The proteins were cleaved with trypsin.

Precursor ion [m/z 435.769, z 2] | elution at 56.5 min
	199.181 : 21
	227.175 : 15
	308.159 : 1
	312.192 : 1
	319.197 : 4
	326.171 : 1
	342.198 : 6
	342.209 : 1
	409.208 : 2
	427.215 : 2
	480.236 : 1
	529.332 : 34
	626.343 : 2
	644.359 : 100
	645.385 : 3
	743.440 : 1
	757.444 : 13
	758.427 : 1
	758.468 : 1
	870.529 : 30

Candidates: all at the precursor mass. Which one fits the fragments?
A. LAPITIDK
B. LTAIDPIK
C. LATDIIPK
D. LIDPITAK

Option D: LIDPITAK. Per candidate, the matched b and y ions number 1 for A, 1 for B, 1 for C and 6 for D.

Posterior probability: 99%
Marked peaks:
* 199.181 = a(2)
* 227.175 = b(2)
* 312.192 = internal PIT
* 319.197 = y(3)
* 326.171 = internal IDP
* 342.198 = b(3)
* 427.215 = internal DPIT
* 529.332 = y(5)
* 626.343 = y(6)-H2O
* 644.359 = y(6)
* 757.444 = y(7)
* 870.529 = parent